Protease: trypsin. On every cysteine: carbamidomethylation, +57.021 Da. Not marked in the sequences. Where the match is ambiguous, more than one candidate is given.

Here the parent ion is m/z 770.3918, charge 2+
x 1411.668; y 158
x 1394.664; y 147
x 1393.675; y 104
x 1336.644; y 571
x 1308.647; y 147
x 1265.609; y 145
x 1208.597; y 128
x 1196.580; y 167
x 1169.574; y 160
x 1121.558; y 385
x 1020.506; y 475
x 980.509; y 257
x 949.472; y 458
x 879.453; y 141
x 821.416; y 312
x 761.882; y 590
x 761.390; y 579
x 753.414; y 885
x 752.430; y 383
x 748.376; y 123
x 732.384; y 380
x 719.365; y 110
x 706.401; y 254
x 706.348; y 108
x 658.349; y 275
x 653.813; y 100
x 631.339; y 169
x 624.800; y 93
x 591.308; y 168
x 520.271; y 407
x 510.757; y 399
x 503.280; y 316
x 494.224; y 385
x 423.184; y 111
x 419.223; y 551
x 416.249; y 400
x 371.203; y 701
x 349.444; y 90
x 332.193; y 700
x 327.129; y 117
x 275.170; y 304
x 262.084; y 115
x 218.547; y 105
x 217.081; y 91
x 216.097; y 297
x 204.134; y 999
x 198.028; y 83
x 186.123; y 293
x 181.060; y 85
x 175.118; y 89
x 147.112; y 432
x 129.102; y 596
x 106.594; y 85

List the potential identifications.
RVDVSTYQATSGAGK
Probability correct: 0.99
Close rivals: none

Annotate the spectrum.
| m/z | ion |
|---|---|
| 147.112 | y1 |
| 204.134 | y2 |
| 275.170 | y3 |
| 332.193 | y4 |
| 419.223 | y5 |
| 520.271 | y6 |
| 591.308 | y7 |
| 719.365 | y8 |
| 1169.574 | y12 |
| 371.203 | b3 |
| 658.349 | b6 |
| 821.416 | b7 |
| 949.472 | b8 |
| 1020.506 | b9 |
| 510.757 | b9^2 |
| 1121.558 | b10 |
| 1208.597 | b11 |
| 1265.609 | b12 |
| 1336.644 | b13 |
| 1393.675 | b14 |
| 129.102 | y1-H2O |
| 186.123 | y2-H2O |
| 624.800 | b12-NH3^2 |
| 1308.647 | a13 |
| 761.390 | p-H2O^2 |
| 761.882 | p-NH3^2 |
Likely interfering peptide: TNQNTTFTQSPTAK, 2+, precursor 769.88. Ions: b2 216.097, y4 416.249, y5 503.280, y6 631.339, y7 732.384, y8 879.453, y9 980.509